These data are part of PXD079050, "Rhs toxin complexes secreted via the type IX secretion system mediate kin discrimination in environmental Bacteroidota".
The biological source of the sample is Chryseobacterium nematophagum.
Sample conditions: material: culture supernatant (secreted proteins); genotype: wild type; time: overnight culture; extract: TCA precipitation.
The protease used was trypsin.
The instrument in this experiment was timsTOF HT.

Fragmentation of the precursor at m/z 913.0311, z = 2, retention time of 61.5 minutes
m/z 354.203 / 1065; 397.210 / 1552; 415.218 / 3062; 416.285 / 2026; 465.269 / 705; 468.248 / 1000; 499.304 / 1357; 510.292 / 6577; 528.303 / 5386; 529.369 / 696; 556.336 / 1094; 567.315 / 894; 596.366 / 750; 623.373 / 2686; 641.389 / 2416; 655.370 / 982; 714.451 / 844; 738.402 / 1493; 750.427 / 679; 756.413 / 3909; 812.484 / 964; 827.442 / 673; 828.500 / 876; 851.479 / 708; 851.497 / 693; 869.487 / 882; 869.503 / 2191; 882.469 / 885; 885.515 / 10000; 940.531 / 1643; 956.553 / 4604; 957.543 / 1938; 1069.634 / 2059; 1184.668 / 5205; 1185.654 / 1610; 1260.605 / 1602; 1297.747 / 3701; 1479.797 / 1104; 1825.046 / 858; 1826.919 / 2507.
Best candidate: AELTLIDIAGNANLLVGK (confidence 99%)
PTMs: none; Elemental formula: C81H141N21O26; Precursor error: +6.6 ppm; Bond coverage: 10 of 17; Neutral mass: 1824.048 Da; Order not fixed by the main ion series: A1-T4, A12-N13, L15-K18
Fragment matches: 397.210: b4-H2O+, 415.218: b4+, 416.285: y4+, 510.292: b5-H2O+, 528.303: b5+, 529.369: y5+, 623.373: b6-H2O+, 641.389: b6+, 714.451: y7+, 738.402: b7-H2O+, 756.413: b7+, 828.500: y8+, 851.479: b8-H2O+, 869.503: b8+, 885.515: y9+, 940.531: b9+, 956.553: y10+, 1069.634: y11+, 1184.668: y12+, 1297.747: y13+, 1825.046: precursor+